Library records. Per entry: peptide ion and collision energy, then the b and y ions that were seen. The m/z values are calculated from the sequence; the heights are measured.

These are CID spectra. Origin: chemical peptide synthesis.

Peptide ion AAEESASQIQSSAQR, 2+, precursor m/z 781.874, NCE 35
272.124	4	b(3)
303.178	9	y(2)
374.215	21	y(3)
395.214	2	y(7)^2+
401.167	7	b(4)
459.244	1	y(8)^2+
461.247	45	y(4)
488.199	6	b(5)
502.760	1	y(9)^2+
538.278	1	y(10)^2+
548.279	100	y(5)
559.236	19	b(6)
581.794	1	y(11)^2+
646.268	19	b(7)
646.315	19	y(12)^2+
676.337	93	y(6)
710.837	8	y(13)^2+
746.355	4	y(14)^2+
774.326	27	b(8)
789.421	50	y(7)
887.411	61	b(9)
917.480	26	y(8)
1004.512	61	y(9)
1015.469	53	b(10)
1075.549	18	y(10)
1102.501	26	b(11)
1162.581	19	y(11)
1189.533	11	b(12)
1260.570	8	b(13)
1291.624	3	y(12)
1388.629	10	b(14)
1420.666	1	y(13)

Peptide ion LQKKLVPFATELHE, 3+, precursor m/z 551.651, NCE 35
242.150	12	b(2)
264.127	1	y(4)^2+
285.119	8	y(2)
306.216	1	b(5)^2+
314.650	2	y(5)^2+
350.169	2	y(6)^2+
355.750	14	b(6)^2+
370.245	3	b(3)
398.203	24	y(3)
404.276	9	b(7)^2+
472.230	100	y(8)^2+
477.810	31	b(8)^2+
498.340	4	b(4)
513.329	15	b(9)^2+
521.764	6	y(9)^2+
527.246	9	y(4)
563.853	3	b(10)^2+
578.306	1	y(10)^2+
611.424	6	b(5)
628.294	60	y(5)
628.374	60	b(11)^2+
642.353	11	y(11)^2+
684.916	22	b(12)^2+
699.331	46	y(6)
706.401	28	y(12)^2+
710.492	74	b(6)
753.446	23	b(13)^2+
770.430	4	y(13)^2+
807.545	1	b(7)
846.399	19	y(7)
943.452	23	y(8)
954.614	8	b(8)
1025.651	2	b(9)
1042.520	1	y(9)
1126.698	1	b(10)
1155.604	1	y(10)
1283.699	1	y(11)
1368.825	1	b(12)

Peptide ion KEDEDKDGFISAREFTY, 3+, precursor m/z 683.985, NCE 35
258.145	5	b(2)
283.129	11	y(2)
309.124	2	b(5)^2+
358.174	1	y(5)^2+
373.172	5	b(3)
430.197	3	y(3)
430.685	11	b(7)^2+
437.209	1	y(7)^2+
459.196	4	b(8)^2+
502.214	23	b(4)
532.730	13	b(9)^2+
559.240	7	y(4)
567.285	5	y(9)^2+
589.272	45	b(10)^2+
617.241	38	b(5)
632.788	9	b(11)^2+
653.309	6	y(11)^2+
715.341	17	y(5)
717.357	18	y(12)^2+
745.336	12	b(6)
746.357	10	b(13)^2+
774.870	9	y(13)^2+
786.378	24	y(6)
810.879	17	b(14)^2+
839.391	18	y(14)^2+
860.363	9	b(7)
873.410	100	y(7)
884.413	57	b(15)^2+
896.905	28	y(15)^2+
917.385	17	b(8)
934.937	83	b(16)^2+
961.426	53	y(16)^2+
986.494	32	y(8)
1064.453	10	b(9)
1177.537	3	b(10)
1190.584	9	y(10)
1305.611	1	y(11)
1335.606	1	b(12)
1491.707	1	b(13)
1548.733	1	y(13)

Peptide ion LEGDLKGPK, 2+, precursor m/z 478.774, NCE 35
147.113	1	y(1)
215.145	26	y(4)^2+
243.134	23	b(2)
244.166	3	y(2)
271.687	1	y(5)^2+
300.155	1	b(3)
301.187	9	y(3)
329.200	1	y(6)^2+
357.711	19	y(7)^2+
405.721	1	b(8)^2+
415.182	5	b(4)
422.232	20	y(8)^2+
429.282	3	y(4)
528.266	3	b(5)
542.366	9	y(5)
656.361	3	b(6)
657.393	4	y(6)
713.383	2	b(7)
714.414	100	y(7)
810.436	1	b(8)
843.457	11	y(8)

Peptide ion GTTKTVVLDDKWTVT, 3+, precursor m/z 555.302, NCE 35
159.076	1	b(2)
219.134	2	y(2)
245.137	1	b(5)^2+
260.124	1	b(3)
294.671	1	b(6)^2+
317.682	1	y(5)^2+
320.182	1	y(3)
344.205	1	b(7)^2+
375.195	1	y(6)^2+
388.219	1	b(4)
400.747	3	b(8)^2+
432.709	2	y(7)^2+
458.261	2	b(9)^2+
489.251	5	y(8)^2+
489.267	5	b(5)
506.261	5	y(4)
515.774	8	b(10)^2+
579.822	3	b(11)^2+
588.319	2	y(10)^2+
588.335	2	b(6)
634.356	1	y(5)
672.862	5	b(12)^2+
687.404	6	b(7)
723.385	24	b(13)^2+
749.383	2	y(6)
753.414	2	y(13)^2+
772.920	100	b(14)^2+
800.488	2	b(8)
803.938	1	y(14)^2+
864.410	5	y(7)
915.515	1	b(9)
977.494	1	y(8)
1030.542	1	b(10)
1076.562	1	y(9)
1158.636	1	b(11)

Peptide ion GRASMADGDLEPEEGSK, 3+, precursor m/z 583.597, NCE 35
214.130	1	b(2)
234.145	1	y(2)
252.123	1	b(5)^2+
275.129	1	y(5)^2+
285.167	1	b(3)
291.166	2	y(3)
323.656	20	y(6)^2+
372.199	1	b(4)
388.177	6	y(7)^2+
420.209	4	y(4)
431.180	6	b(9)^2+
444.719	9	y(8)^2+
487.722	34	b(10)^2+
502.233	1	y(9)^2+
503.239	2	b(5)
549.251	5	y(5)
552.243	100	b(11)^2+
574.277	92	b(6)
646.304	67	y(6)
665.291	3	b(13)^2+
689.296	3	y(13)^2+
689.304	3	b(7)
729.812	7	b(14)^2+
732.812	2	y(14)^2+
746.325	2	b(8)
758.323	3	b(15)^2+
768.330	2	y(15)^2+
775.347	26	y(7)
801.839	7	b(16)^2+
846.381	1	y(16)^2+
861.352	8	b(9)
888.431	5	y(8)
974.436	4	b(10)
1003.458	1	y(9)
1103.479	7	b(11)
1175.506	1	y(11)

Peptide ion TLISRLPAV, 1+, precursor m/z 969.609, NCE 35
286.176	2	y(3)
328.223	4	b(3)
399.260	3	y(4)
415.255	2	b(4)
555.361	5	y(5)
571.356	100	b(5)
642.393	12	y(6)
684.440	40	b(6)
755.477	4	y(7)
781.493	3	b(7)
852.530	40	b(8)
868.561	4	y(8)

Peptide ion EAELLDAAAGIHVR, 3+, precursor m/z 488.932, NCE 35
175.119	1	y(1)
201.087	1	b(2)
206.127	1	y(3)^2+
262.669	1	y(4)^2+
274.187	1	y(2)
291.180	2	y(5)^2+
326.698	2	y(6)^2+
330.130	1	b(3)
362.217	5	y(7)^2+
397.735	14	y(8)^2+
411.246	1	y(3)
443.214	1	b(4)
455.249	100	y(9)^2+
511.791	91	y(10)^2+
524.330	1	y(4)
556.298	1	b(5)
568.333	28	y(11)^2+
581.352	1	y(5)
596.304	1	b(12)^2+
632.854	7	y(12)^2+
652.389	1	y(6)
668.373	1	y(13)^2+
671.325	1	b(6)
723.426	1	y(7)
742.362	1	b(7)
813.399	1	b(8)
941.457	1	b(10)

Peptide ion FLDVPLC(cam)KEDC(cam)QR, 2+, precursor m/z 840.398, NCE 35
261.160	3	b(2)
303.178	1	y(2)
376.187	26	b(3)
418.190	1	y(6)^2+
463.208	22	y(3)
475.255	3	b(4)
487.262	1	b(8)^2+
498.205	6	y(7)^2+
554.747	2	y(8)^2+
572.308	2	b(5)
578.235	11	y(4)
603.274	54	y(9)^2+
609.297	1	b(10)^2+
652.808	67	y(10)^2+
685.392	3	b(6)
689.312	2	b(11)^2+
707.278	13	y(5)
710.321	11	y(11)^2+
753.342	1	b(12)^2+
766.863	5	y(12)^2+
835.373	1	y(6)
845.423	1	b(7)
973.518	1	b(8)
995.403	20	y(7)
1102.560	2	b(9)
1108.487	7	y(8)
1205.540	100	y(9)
1217.587	12	b(10)
1304.609	2	y(10)
1377.618	1	b(11)
1419.635	3	y(11)
1505.676	2	b(12)
1532.720	1	y(12)

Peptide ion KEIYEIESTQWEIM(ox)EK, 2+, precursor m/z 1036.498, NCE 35
371.229	24	b(3)
423.191	50	y(3)
534.292	21	b(4)
536.275	51	y(4)
547.274	2	b(9)^2+
584.271	3	y(9)^2+
611.304	7	b(10)^2+
663.335	52	b(5)
665.317	55	y(5)
704.343	3	b(11)^2+
705.334	7	y(11)^2+
768.864	5	b(12)^2+
769.856	3	y(12)^2+
776.419	78	b(6)
825.406	7	b(13)^2+
851.387	78	y(13)^2+
851.397	78	y(6)
905.461	80	b(7)
963.445	41	b(15)^2+
972.451	13	y(15)^2+
979.455	28	y(7)
992.494	41	b(8)
1080.503	36	y(8)
1093.541	24	b(9)
1167.535	100	y(9)
1221.600	34	b(10)
1296.578	83	y(10)
1407.679	22	b(11)
1409.662	86	y(11)
1536.722	26	b(12)
1538.704	63	y(12)
1649.806	17	b(13)
1701.768	11	y(13)
1796.841	3	b(14)
1814.852	4	y(14)
1925.884	1	b(15)
1943.894	1	y(15)

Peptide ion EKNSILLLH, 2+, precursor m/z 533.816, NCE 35
156.077	25	y(1)
230.114	1	b(4)^2+
258.145	6	b(2)
269.161	29	y(2)
343.198	1	b(6)^2+
372.188	11	b(3)
382.245	48	y(3)
399.740	1	b(7)^2+
405.248	4	y(7)^2+
456.282	1	b(8)^2+
459.220	5	b(4)
469.295	34	y(8)^2+
495.329	85	y(4)
572.304	11	b(5)
608.413	22	y(5)
685.388	9	b(6)
695.445	33	y(6)
798.472	13	b(7)
809.488	100	y(7)
911.556	40	b(8)
937.583	1	y(8)

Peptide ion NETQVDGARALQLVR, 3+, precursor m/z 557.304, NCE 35
175.119	1	y(1)
244.093	10	b(2)
258.169	1	y(4)^2+
274.187	1	y(2)
314.711	1	y(5)^2+
345.140	2	b(3)
350.229	1	y(6)^2+
387.271	1	y(3)
428.280	2	y(7)^2+
463.798	1	y(8)^2+
473.199	2	b(4)
486.231	1	b(9)^2+
492.309	9	y(9)^2+
515.330	2	y(4)
521.749	1	b(10)^2+
549.823	12	y(10)^2+
572.267	1	b(5)
578.291	1	b(11)^2+
599.357	18	y(11)^2+
628.414	1	y(5)
642.321	1	b(12)^2+
663.386	29	y(12)^2+
687.294	1	b(6)
699.451	2	y(6)
713.910	100	y(13)^2+
744.316	1	b(7)
778.431	3	y(14)^2+
815.353	1	b(8)
855.552	1	y(7)
971.454	1	b(9)
983.611	1	y(9)
1155.575	1	b(11)

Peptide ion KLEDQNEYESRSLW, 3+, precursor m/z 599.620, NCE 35
186.118	1	b(3)^2+
205.097	9	y(1)
242.186	1	b(2)
281.161	1	y(4)^2+
307.661	1	b(5)^2+
318.181	1	y(2)
324.677	1	y(5)^2+
371.229	2	b(3)
389.198	2	y(6)^2+
405.213	1	y(3)
429.204	8	b(7)^2+
470.730	6	y(7)^2+
486.256	2	b(4)
510.735	6	b(8)^2+
535.251	20	y(8)^2+
561.314	3	y(4)
575.257	40	b(9)^2+
592.273	1	y(9)^2+
614.314	2	b(5)
618.773	2	b(10)^2+
648.346	10	y(5)
656.302	1	y(10)^2+
696.823	7	b(11)^2+
713.815	2	y(11)^2+
728.357	1	b(6)
740.339	5	b(12)^2+
777.389	15	y(6)
778.337	11	y(12)^2+
796.881	100	b(13)^2+
834.879	1	y(13)^2+
857.400	5	b(7)
940.452	8	y(7)
1020.463	1	b(8)
1069.495	13	y(8)
1149.506	1	b(9)

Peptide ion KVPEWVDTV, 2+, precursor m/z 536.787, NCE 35
219.134	14	y(2)
228.171	33	b(2)
325.223	3	b(3)
334.161	24	y(3)
370.211	1	b(6)^2+
427.724	1	b(7)^2+
433.229	20	y(4)
454.266	26	b(4)
478.248	100	b(8)^2+
619.309	23	y(5)
640.345	43	b(5)
739.414	75	b(6)
748.351	5	y(6)
845.404	98	y(7)
854.441	29	b(7)
944.472	1	y(8)
955.488	37	b(8)